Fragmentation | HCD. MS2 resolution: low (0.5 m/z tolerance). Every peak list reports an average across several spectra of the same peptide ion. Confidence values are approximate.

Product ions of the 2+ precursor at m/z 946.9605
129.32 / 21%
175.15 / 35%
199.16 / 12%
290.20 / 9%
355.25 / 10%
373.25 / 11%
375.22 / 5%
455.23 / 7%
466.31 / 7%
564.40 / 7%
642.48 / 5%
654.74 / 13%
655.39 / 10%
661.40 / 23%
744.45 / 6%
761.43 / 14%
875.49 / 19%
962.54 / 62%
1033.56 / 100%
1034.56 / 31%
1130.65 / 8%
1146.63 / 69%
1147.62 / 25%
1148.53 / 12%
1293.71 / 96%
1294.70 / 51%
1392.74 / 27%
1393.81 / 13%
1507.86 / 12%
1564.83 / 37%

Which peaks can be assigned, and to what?
y1+ at 175.15; y2+ at 290.20; y5+ at 661.40; y7+ at 875.49; y8+ at 962.54; y9+ at 1033.56; y10+ at 1146.63; y11+ at 1293.71; y12+ at 1392.74; y13+ at 1507.86; y14+ at 1564.83; b2+ at 129.32; b10++ at 466.31; b3-NH3+ at 199.16; y9+ 13C at 1034.56; y10+ 13C at 1147.62; y11+ 13C at 1294.70; y12+ 13C at 1393.81

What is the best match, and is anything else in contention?
GASIGDVFLASDVSFHDR
Est. probability: 0.99

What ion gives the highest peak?
m/z 1033.56, ion y9+, the last 9 residues (ASDVSFHDR), charge 1+.

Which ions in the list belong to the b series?
b2 and b10.